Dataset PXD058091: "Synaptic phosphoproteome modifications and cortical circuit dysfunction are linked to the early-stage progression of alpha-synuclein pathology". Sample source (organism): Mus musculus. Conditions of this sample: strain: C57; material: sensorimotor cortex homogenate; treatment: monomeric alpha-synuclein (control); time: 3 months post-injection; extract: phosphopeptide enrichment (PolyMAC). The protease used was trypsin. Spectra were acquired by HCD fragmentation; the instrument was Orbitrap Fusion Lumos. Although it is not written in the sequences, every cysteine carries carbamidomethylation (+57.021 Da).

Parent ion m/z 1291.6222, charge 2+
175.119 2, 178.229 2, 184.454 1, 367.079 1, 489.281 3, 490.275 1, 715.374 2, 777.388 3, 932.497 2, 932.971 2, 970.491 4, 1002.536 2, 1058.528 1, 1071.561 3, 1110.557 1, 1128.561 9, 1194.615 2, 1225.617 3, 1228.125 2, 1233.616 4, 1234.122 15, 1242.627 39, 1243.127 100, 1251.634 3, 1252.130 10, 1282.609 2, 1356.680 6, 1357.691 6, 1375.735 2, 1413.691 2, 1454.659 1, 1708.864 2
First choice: GIYASERPKS(+79.97)LGDASPSAPESVGAR (0.90)
Formula: C106H173N32O41P; Monoisotopic mass: 2581.2174 Da; Mass error: +4.8 ppm; Explained intensity: 78%; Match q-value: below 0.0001; Organism: Mus musculus
What each peak is:
- 175.119: y1
- 489.281: y5
- 715.374: y7
- 777.388: b7
- 932.497: y19-98^2+
- 970.491: y10
- 1002.536: b9
- 1071.561: b10-98
- 1110.557: y12-18
- 1128.561: y12
- 1242.627: parent-98^2+
- 1243.127: parent-98^2+ 13C
- 1282.609: b11
- 1356.680: b13-98
- 1357.691: b13-98 13C
- 1413.691: y15
- 1454.659: b13